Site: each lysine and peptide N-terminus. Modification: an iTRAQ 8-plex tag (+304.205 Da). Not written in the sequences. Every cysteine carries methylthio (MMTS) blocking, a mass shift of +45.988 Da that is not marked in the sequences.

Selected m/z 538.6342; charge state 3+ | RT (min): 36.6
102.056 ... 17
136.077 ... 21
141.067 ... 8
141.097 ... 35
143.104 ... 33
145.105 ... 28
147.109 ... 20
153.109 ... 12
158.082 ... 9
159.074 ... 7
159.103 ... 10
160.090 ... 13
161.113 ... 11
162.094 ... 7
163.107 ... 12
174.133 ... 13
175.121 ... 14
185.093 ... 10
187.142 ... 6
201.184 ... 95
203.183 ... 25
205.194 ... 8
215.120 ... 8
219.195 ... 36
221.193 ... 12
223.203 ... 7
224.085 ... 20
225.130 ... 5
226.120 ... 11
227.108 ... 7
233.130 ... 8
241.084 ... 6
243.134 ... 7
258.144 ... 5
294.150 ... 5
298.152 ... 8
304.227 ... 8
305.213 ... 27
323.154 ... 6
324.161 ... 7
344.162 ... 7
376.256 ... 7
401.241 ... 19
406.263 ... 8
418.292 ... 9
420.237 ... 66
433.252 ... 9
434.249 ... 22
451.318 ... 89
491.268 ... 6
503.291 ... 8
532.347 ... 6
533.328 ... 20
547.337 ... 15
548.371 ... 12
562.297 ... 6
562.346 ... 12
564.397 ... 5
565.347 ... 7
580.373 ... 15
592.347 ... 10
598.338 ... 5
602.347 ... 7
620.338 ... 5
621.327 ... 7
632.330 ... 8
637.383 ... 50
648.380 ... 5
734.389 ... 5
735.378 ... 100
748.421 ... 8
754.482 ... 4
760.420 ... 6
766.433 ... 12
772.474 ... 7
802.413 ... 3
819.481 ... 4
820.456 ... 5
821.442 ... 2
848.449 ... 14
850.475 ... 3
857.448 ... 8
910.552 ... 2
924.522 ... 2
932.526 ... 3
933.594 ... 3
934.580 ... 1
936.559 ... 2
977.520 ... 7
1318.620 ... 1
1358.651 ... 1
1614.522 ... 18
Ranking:
* DISDIEGEK [0.99]
Monoisotopic mass: 1612.8769 Da | Neutral mass: 1612.881 Da | Order not shown by the fragments: S3-D4, G7-E8
What each peak is: 451.318 is y1 +K, 637.383 is y3 +GE, 766.433 is y4 +E, 420.237 is b1 +D, 533.328 is b2 +I, 735.378 is b4 +SD, 977.520 is b6 +IE, 562.346 is y2-H2O, 748.421 is y4-H2O, 602.347 is b3-H2O, 102.056 is imm(E), 305.213 is intact tag

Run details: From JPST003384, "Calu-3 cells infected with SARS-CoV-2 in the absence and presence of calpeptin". Sample from Homo sapiens. Experimental condition: strain: Calu-3; material: cells. The proteins underwent trypsin digestion. The experiment used TripleTOF 5600 as its mass spectrometer.